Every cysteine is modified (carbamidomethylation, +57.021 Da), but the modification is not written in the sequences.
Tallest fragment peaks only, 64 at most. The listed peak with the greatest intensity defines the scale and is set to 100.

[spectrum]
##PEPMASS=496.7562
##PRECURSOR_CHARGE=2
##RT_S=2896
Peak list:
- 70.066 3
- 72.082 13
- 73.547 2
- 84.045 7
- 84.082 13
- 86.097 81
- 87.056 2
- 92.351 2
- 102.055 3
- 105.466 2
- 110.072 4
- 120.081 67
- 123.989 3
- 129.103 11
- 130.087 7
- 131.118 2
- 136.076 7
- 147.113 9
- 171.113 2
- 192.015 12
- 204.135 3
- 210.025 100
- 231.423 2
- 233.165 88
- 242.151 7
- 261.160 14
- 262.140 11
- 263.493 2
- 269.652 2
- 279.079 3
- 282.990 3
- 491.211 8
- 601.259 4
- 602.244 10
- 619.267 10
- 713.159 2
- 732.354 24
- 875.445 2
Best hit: LFLQNDDK, 0.99
Modified residues: none | Calculated monoisotopic mass: 991.4975 Da | Mass error: +0.4 ppm | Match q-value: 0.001 | Residues whose order the peaks leave open: L1-F2, N5-D6
Assigned peaks: 147.113 (y1) | 262.140 (y2) | 491.211 (y4) | 619.267 (y5) | 732.354 (y6) | 261.160 (b2) | 129.103 (y1-H2O) | 130.087 (y1-NH3) | 601.259 (y5-H2O) | 602.244 (y5-NH3) | 233.165 (a2) | 242.151 (int(LQ)) | 84.045 (imm(Q-NH3)) | 84.082 (imm(K-NH3)) | 86.097 (imm(L/I)) | 87.056 (imm(N)) | 120.081 (imm(F))

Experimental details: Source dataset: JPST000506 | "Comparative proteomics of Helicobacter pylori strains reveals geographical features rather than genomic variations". Recorded for this sample: organism: Helicobacter pylori. Cleavage enzyme: trypsin.